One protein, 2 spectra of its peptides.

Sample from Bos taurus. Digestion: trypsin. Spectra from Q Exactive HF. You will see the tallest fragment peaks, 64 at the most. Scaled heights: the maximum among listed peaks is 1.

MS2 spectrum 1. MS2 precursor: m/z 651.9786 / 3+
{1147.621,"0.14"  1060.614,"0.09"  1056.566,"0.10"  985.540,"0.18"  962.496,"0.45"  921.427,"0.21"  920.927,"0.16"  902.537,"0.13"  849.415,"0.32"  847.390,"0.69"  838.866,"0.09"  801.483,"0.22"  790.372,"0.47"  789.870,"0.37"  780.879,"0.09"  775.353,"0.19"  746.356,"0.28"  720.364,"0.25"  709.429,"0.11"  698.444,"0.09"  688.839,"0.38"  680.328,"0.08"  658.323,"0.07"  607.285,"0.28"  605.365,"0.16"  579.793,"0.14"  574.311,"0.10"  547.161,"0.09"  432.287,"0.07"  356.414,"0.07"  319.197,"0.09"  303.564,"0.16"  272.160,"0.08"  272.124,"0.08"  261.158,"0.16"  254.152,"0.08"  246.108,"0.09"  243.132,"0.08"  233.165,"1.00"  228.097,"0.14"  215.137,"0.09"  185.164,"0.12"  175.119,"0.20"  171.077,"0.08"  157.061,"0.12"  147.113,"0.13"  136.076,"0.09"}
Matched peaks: y1 = 175.12, y5 = 607.29, y6 = 720.36, y7 = 849.42, y8 = 962.50, y10 = 1147.62, y10(2+) = 574.31, y12(2+) = 688.84, y13(2+) = 746.36, y14(2+) = 789.87, y15(2+) = 847.39, y16(2+) = 920.93, b2 = 261.16, y12-NH3(2+) = 680.33, y14-H2O(2+) = 780.88, y15-NH3(2+) = 838.87, a2 = 233.17, internal-LT = 215.14, internal-LE = 243.13, y14(2+)+i = 790.37, y16(2+)+i = 921.43
Best candidate: LFDSN[Deamidated]NDGKLELTEMAR
Reliability: 90%
Lower-ranked matches: LFDSNN[Deamidated]DGKLELTEMAR [5%]
The site of the modification is ambiguous.

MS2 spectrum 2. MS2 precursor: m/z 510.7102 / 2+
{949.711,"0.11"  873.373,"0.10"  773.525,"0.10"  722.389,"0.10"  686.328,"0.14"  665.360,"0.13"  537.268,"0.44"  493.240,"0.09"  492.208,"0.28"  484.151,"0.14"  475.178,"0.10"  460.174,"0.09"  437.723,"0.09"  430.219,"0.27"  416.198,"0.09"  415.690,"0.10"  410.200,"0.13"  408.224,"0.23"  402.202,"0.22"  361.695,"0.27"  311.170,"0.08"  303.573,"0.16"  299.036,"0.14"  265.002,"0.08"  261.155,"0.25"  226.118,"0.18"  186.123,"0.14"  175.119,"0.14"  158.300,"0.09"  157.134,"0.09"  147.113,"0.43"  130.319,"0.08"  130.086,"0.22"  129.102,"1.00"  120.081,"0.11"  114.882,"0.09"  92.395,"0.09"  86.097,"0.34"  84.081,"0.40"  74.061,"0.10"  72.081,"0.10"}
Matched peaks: y1 = 147.11, y2 = 261.16, y3 = 408.22, y4 = 537.27, y5 = 665.36, y6 = 722.39, y6(2+) = 361.70, y7 = 873.37, b2 = 299.04, b4 = 484.15, y1-H2O = 129.10, y1-NH3 = 130.09, immonium K-NH3 = 84.08, immonium F = 120.08
Best candidate: M[Oxidation]C[Trioxidation]GKEFNK
Reliability: 90%

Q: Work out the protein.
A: Calbindin (CALB1, P04467).

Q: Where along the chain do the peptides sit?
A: LFDSNNDGKLELTEMAR (153-169), MCGKEFNK (186-193).

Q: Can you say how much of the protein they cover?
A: Of the 261 residues in the protein, the peptides cover 25, or 10%.